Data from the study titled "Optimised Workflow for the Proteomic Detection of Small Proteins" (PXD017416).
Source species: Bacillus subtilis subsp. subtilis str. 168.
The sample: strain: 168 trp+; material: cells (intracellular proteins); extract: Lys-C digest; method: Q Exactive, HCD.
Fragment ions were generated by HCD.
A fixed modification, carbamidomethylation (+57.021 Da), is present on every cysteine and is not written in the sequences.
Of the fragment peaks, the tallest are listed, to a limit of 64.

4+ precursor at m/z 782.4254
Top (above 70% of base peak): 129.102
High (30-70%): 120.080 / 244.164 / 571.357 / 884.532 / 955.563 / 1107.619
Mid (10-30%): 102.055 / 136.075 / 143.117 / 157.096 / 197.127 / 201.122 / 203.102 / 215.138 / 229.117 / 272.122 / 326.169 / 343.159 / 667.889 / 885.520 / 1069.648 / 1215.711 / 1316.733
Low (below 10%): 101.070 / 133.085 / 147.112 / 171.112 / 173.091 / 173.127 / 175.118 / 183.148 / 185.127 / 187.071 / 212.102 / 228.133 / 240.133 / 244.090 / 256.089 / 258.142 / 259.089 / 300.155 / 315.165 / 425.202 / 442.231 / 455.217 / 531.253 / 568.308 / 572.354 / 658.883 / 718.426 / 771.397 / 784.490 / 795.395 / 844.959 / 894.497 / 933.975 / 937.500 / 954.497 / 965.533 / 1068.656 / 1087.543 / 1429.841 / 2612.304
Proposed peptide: VGDAVQNAKAIDSAVEELTFIAGQKPVVTR
Assignment confidence: strong
Mods: none
Formula: C137H228N38O45
Theoretical neutral mass: 3125.6721 Da
Precursor mass error: +0.1 ppm
Explained intensity: 46%
Bonds covered: 13 of 29
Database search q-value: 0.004
Protein match: Large ribosomal subunit protein uL5 (rplE, P12877)
Residues: 40-69
Taxon: Bacillus subtilis
Neutral mass: 3125.672 Da
Peptide ends: one end was not made by the enzyme
Peak identities: 175.118 -> y(1); 571.357 -> y(5); 884.532 -> y(8); 955.563 -> y(9); 1068.656 -> y(10); 1215.711 -> y(11); 658.883 -> y(12)^2; 1429.841 -> y(13); 157.096 -> b(2); 272.122 -> b(3); 343.159 -> b(4); 442.231 -> b(5); 954.497 -> b(10); 129.102 -> a(2); 315.165 -> a(4); 240.133 -> SAV-H2O internal; 244.090 -> GDA internal; 258.142 -> SAV internal; 300.155 -> AID internal; 101.070 -> imm(Q); 102.055 -> imm(E); 120.080 -> imm(F)